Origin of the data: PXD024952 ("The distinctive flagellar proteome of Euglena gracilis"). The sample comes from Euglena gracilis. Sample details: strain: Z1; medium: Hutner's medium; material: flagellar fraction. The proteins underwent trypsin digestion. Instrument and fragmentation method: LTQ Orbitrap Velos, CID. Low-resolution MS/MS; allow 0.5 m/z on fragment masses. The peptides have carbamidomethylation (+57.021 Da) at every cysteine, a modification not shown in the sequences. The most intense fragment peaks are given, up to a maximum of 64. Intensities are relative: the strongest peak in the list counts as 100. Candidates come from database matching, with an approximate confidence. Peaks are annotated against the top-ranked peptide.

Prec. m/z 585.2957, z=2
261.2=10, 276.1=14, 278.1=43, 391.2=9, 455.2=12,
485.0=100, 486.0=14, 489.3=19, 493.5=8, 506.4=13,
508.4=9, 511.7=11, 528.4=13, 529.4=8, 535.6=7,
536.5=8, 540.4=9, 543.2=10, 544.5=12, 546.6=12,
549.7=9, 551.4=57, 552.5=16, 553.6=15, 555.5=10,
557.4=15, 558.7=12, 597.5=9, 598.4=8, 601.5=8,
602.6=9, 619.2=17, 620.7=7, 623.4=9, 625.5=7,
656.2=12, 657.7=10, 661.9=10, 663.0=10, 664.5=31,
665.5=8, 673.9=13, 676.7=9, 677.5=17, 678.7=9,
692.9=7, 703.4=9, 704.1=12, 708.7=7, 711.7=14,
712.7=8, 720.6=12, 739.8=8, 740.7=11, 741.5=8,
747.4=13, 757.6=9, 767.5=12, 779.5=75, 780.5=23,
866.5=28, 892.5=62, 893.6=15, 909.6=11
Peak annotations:
- 551.4: y5
- 664.5: y6
- 779.5: y7
- 892.5: y8
- 278.1: b2
- 391.2: b3
- 747.4: b7
- 261.2: b2-NH3
- 489.3: b4-NH3
- 552.5: y5 isotope
- 665.5: y6 isotope
- 780.5: y7 isotope
- 893.6: y8 isotope
Best hit: YNIDLGAEFK
Certainty: 0.99
Modified residues: none
Formula: C54H80N12O17
Calculated mass: 1168.5764 Da
Precursor error: +0.3 ppm
Intensity explained: 37%
Bond coverage: 5 of 9
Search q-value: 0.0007
Order taken from the database: Y1-N2, G6-A7, E8-K10